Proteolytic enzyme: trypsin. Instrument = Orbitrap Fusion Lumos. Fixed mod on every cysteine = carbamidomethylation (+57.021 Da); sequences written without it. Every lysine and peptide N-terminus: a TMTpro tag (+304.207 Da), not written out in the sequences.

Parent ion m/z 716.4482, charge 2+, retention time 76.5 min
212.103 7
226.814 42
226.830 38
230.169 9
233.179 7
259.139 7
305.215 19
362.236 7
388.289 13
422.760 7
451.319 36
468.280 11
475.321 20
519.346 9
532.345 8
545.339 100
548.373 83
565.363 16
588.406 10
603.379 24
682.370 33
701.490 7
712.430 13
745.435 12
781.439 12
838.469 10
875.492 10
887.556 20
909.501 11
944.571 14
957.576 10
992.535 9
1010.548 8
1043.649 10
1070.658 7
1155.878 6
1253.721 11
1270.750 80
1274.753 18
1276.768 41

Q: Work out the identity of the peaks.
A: 545.339 [y5] | 957.576 [y9] | 1070.658 [y10 +I] | 362.236 [b1 +G] | 475.321 [b2 +I] | 588.406 [b3 +L] | 701.490 [b4 +L] | 887.556 [b6 +AD] | 944.571 [b7 +G] | 1043.649 [b8 +V] | 259.139 [y2-17] | 305.215 [whole tag]

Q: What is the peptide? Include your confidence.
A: GILLADGVITR, 0.99

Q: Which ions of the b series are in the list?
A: b1, b2, b3, b4, b6, b7 and b8.

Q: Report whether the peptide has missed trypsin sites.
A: None.